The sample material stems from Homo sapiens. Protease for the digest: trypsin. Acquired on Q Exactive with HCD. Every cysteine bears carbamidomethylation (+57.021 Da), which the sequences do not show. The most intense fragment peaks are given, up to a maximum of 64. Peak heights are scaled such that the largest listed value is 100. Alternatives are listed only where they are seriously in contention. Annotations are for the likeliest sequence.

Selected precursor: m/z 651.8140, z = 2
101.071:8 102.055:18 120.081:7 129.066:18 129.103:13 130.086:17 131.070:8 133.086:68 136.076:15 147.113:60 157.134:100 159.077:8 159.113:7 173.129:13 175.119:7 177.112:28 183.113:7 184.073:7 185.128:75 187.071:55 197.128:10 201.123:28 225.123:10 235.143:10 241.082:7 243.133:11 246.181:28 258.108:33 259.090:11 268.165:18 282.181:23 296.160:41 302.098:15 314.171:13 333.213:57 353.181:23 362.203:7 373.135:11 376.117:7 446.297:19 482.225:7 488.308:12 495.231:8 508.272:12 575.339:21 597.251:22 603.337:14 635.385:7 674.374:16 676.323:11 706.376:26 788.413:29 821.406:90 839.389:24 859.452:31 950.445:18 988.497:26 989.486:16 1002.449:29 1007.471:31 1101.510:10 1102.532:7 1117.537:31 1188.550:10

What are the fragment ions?
101.071 imm Q, 102.055 imm E, 129.103 y1-H2O, 130.086 y1-NH3, 147.113 y1, 197.128 a2, 225.123 b2, 246.181 y2, 258.108 int. AGE, 268.165 a3, 296.160 b3, 302.098 int. GED, 333.213 y3, 353.181 b4, 373.135 int. AGED, 376.117 int. EDM, 446.297 y4, 482.225 b5, 495.231 y9-H2O++, 575.339 y5, 597.251 b6, 706.376 y6, 821.406 y7, 950.445 y8, 1007.471 y9

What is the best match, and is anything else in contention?
[Gln->pyro-Glu]-QLAGEDMEISVK
Confidence: 99%

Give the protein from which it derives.
Calpain-1 catalytic subunit (CAPN1, P07384), residues 553 to 564.